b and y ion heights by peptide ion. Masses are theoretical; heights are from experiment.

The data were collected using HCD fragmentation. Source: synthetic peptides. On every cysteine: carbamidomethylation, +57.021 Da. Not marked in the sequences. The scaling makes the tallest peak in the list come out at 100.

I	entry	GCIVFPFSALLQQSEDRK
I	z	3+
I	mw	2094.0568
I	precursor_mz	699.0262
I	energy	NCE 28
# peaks
147.113:2 = y1 / 218.059:4 = b2 / 303.214:5 = y2 / 331.143:32 = b3 / 418.241:2 = y3
430.212:7 = b4 / 445.720:1 = y7++ / 502.262:1 = y8++ / 547.283:1 = y4 / 577.280:6 = b5
594.323:1 = y10++ / 634.315:4 = y5 / 637.839:3 = y11++ / 711.373:3 = y12++ / 759.899:100 = y13++
762.374:6 = y6 / 833.433:89 = y14++ / 882.968:30 = y15++ / 890.433:7 = y7 / 1003.517:4 = y8
1116.601:3 = y9 / 1187.638:2 = y10 / 1274.670:2 = y11 / 1518.791:2 = y13

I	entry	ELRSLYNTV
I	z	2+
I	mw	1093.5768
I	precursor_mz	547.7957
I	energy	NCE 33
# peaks
118.086:16 = y1 / 219.134:37 = y2 / 399.235:10 = b3 / 486.267:9 = b4 / 489.256:7 = b8++
599.351:42 = b5 / 762.414:86 = b6 / 852.457:7 = y7 / 876.457:100 = b7 / 977.505:15 = b8

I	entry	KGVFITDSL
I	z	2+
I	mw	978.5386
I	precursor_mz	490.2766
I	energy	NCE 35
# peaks
132.102:100 = y1 / 186.124:3 = b2 / 219.134:89 = y2 / 285.192:26 = b3 / 323.700:3 = b6++
334.161:3 = y3 / 432.261:52 = b4 / 435.209:5 = y4 / 545.345:78 = b5 / 646.392:26 = b6
761.419:81 = b7 / 848.451:41 = b8

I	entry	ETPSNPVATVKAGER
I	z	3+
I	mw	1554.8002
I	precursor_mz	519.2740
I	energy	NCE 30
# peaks
175.119:6 = y1 / 231.098:11 = b2 / 280.661:4 = y5++ / 330.195:2 = y6++ / 361.183:6 = y3
380.719:4 = y7++ / 416.238:11 = y8++ / 432.220:15 = y4 / 465.772:5 = y9++ / 514.298:100 = y10++
560.315:17 = y5 / 562.801:6 = b11++ / 571.320:40 = y11++ / 614.836:47 = y12++ / 659.383:9 = y6
663.362:88 = y13++ / 760.431:17 = y7 / 831.468:25 = y8 / 930.537:5 = y9 / 1027.589:18 = y10

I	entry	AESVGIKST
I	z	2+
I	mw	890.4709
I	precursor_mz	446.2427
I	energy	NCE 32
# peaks
120.066:18 = y1 / 201.087:100 = b2 / 207.098:8 = y2 / 288.119:30 = b3 / 302.687:2 = y6++
335.193:82 = y3 / 386.714:2 = b8++ / 448.277:8 = y4 / 505.298:72 = y5 / 604.366:16 = y6
691.398:61 = y7 / 820.441:3 = y8

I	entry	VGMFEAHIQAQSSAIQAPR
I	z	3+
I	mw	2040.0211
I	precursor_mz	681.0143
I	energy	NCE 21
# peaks
157.097:12 = b2 / 175.119:4 = y1 / 236.137:3 = y4++ / 272.172:22 = y2 / 288.138:18 = b3
292.679:14 = y5++ / 328.198:5 = y6++ / 343.209:38 = y3 / 371.714:8 = y7++ / 415.230:11 = y8++
435.206:9 = b4 / 471.267:65 = y4 / 479.259:15 = y9++ / 507.247:25 = b9++ / 514.778:15 = y10++
542.766:20 = b10++ / 564.249:4 = b5 / 578.807:4 = y11++ / 584.352:82 = y5 / 606.795:82 = b11++
635.286:4 = b6 / 650.311:48 = b12++ / 655.389:54 = y6 / 693.827:19 = b13++ / 703.879:8 = y13++
729.346:35 = b14++ / 739.397:23 = y14++ / 742.421:56 = y7 / 785.888:21 = b15++ / 803.918:36 = y15++
829.453:87 = y8 / 849.917:14 = b16++ / 877.453:100 = y16++ / 885.429:22 = b8 / 885.436:22 = b17++
942.973:32 = y17++ / 957.511:19 = y9 / 971.484:84 = y18++ / 1013.487:22 = b9 / 1028.548:9 = y10
1084.524:18 = b10 / 1212.583:10 = b11 / 1457.684:4 = b14

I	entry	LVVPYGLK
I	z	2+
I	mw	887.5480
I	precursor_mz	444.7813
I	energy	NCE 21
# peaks
147.113:1 = y1 / 213.160:92 = b2 / 260.197:1 = y2 / 289.171:2 = y5++ / 312.228:13 = b3
317.218:2 = y3 / 338.705:14 = y6++ / 388.239:1 = y7++ / 409.281:1 = b4 / 480.282:1 = y4
577.334:67 = y5 / 629.366:1 = b6 / 676.403:100 = y6 / 742.450:1 = b7 / 775.471:10 = y7